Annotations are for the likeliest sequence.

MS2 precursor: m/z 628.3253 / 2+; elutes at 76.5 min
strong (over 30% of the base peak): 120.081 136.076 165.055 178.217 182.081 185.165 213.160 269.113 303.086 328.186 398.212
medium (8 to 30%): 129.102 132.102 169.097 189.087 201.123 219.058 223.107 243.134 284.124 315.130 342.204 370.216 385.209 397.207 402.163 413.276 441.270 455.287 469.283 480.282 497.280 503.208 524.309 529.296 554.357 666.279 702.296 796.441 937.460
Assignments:
182.081 y1 +Y
269.113 y2 +S
702.296 y7
213.160 b2 +VL
328.186 b3 +D
441.270 b4 +I
554.357 b5 +L
185.165 a2
413.276 a4
189.087 int(ST)
342.204 int(LDI)
455.287 int(LDIL)
136.076 imm Y
Best match: VLDILTGSSTSY [99%]
Mods: none | Molecular formula: C55H90N12O21 | Mass error: +1.4 ppm | Backbone bonds with an ion: 6 of 11 | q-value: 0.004 | From protein: Dolichyl-diphosphooligosaccharide--protein glycosyltransferase 48 kDa subunit (DDOST, P39656) | Location: 211-222 | Species: Homo sapiens | Measured neutral mass: 1254.636 Da | Order taken from the database: V1-L2, T6-T10

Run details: This one is from Homo sapiens. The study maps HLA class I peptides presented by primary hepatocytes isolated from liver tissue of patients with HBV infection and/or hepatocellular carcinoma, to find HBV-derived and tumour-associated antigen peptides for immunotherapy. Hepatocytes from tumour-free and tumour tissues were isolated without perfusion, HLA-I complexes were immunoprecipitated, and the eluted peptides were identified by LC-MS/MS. Experimental condition: extract: HLA-I bound peptides (immunoprecipitation). The peptides went into the measurement without being digested by a protease. Spectra were recorded on Orbitrap Fusion Lumos using HCD fragmentation.